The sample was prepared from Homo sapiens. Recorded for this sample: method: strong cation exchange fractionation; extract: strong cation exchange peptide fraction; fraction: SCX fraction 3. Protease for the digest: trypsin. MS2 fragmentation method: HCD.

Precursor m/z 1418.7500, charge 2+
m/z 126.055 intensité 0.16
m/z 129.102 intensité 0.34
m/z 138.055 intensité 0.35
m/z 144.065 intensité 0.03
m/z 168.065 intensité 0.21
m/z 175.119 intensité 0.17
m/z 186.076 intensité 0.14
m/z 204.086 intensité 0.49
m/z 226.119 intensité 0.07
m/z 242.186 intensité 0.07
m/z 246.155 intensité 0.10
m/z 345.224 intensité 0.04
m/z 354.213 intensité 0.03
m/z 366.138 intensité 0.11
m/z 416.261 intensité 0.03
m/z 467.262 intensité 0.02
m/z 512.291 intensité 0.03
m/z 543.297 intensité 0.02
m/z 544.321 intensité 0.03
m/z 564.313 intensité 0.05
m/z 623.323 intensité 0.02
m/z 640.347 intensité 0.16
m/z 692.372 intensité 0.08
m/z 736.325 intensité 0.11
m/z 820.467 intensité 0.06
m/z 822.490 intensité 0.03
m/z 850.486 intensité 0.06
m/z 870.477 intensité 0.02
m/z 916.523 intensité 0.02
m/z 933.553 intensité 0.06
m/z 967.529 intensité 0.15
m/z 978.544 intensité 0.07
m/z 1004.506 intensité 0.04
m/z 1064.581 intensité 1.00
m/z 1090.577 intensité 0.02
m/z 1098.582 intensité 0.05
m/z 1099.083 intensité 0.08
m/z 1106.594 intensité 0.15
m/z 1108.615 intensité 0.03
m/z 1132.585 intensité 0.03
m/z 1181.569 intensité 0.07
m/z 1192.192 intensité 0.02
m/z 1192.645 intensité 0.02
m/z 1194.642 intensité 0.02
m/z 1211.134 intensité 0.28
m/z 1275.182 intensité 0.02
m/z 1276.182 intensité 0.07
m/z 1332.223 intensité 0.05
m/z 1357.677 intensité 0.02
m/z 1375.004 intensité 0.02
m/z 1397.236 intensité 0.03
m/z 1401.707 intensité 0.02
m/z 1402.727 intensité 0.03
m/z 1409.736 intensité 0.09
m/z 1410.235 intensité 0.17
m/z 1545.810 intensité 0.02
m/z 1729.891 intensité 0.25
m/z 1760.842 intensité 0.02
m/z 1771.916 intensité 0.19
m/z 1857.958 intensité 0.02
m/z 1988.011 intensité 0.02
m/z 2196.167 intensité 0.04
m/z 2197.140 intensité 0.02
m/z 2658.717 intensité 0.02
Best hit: (+43.01)-MLKPQPLQQPSQPQQPPPTQQAVAR
Probability correct: 0.99
Molecular formula: C123H202N38O37S | Calculated monoisotopic mass: 2835.4814 Da | Precursor mass error: +1.4 ppm | Species: Homo sapiens | Observed mass: 2835.485 Da | Residues whose order the peaks leave open: M1-L2, K3-Q5, P6-Q8, P10-S11, Q12-Q14, P18-Q20
Interpreted peaks: 175.119: y1 | 226.119: int. PQ | 242.186: int. LK | 246.155: y2 | 345.224: y3 | 354.213: int. KPQ | 416.261: y4 | 467.262: int. QPLQ | 544.321: y5 | 564.313: int. PQPLQ | 692.372: int. PQPLQQ | 870.477: y8 | 967.529: y9 | 1064.581: y10 | 1090.577: b9-NH3 | 1098.582: y20^2 | 1099.083: y20^2+i | 1192.645: y11 | 1275.182: y23^2 | 1402.727: b12-NH3 | 1409.736: precursor-H2O^2 | 1410.235: precursor-NH3^2 | 1545.810: y14 | 1729.891: y16 | 1857.958: y17 | 2196.167: y20